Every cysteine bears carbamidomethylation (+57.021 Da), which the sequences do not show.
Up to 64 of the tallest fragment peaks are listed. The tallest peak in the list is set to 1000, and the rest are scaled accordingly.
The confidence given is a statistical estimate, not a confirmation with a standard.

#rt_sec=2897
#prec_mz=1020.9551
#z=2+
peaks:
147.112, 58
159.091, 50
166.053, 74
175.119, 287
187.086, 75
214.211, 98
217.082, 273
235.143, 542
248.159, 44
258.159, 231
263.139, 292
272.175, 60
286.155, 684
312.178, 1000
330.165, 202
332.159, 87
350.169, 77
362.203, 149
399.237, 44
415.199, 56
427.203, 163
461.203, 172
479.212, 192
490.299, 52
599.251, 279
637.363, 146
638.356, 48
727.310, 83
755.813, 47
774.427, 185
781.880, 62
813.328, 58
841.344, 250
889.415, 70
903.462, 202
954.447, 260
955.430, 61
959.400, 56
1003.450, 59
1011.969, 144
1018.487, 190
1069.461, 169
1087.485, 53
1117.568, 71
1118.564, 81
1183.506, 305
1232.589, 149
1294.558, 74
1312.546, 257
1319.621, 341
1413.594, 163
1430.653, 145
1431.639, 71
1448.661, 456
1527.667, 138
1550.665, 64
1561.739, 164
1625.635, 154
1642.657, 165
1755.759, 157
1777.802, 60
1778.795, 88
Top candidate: VWLDNTENDLNQGDDHR
Confidence in the match: 99%
Formula: C84H125N27O33 | Calculated mass: 2039.8933 Da | Error: +1.1 ppm | Bond coverage: 14 of 16 | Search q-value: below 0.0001 | Residues whose order the peaks leave open: V1-W2, G13-D14
Peaks accounted for:
| m/z | ion |
|---|---|
| 312.18 | y2 |
| 286.16 | b2 |
| 1183.51 | y10 |
| 175.12 | y1 |
| 599.25 | y5 |
| 954.45 | y8 |
| 1312.55 | y11 |
| 841.34 | y7 |
| 258.16 | a2 |
| 1069.46 | y9 |
| 1642.66 | y14 |
| 427.20 | y3 |
| 1413.59 | y12 |
| 1755.76 | y15 |
| 1625.64 | y14-17 |
| 1527.67 | y13 |
| 727.31 | y6 |
| 1294.56 | y11-18 |
| 955.43 | b8-17 |
| 813.33 | y14-17^2 |
| 415.20 | internal-WLD |
| 1087.49 | b9 |
| 159.09 | Imm-W |
| 755.81 | y13-17^2 |
| 399.24 | b3 |

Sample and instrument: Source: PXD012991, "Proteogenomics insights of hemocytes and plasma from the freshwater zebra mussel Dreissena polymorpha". Sample: Dreissena polymorpha. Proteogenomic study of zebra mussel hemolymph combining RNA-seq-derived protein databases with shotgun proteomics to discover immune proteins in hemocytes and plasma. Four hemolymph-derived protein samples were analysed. The peptides come from proteins digested with trypsin. Run on Q Exactive.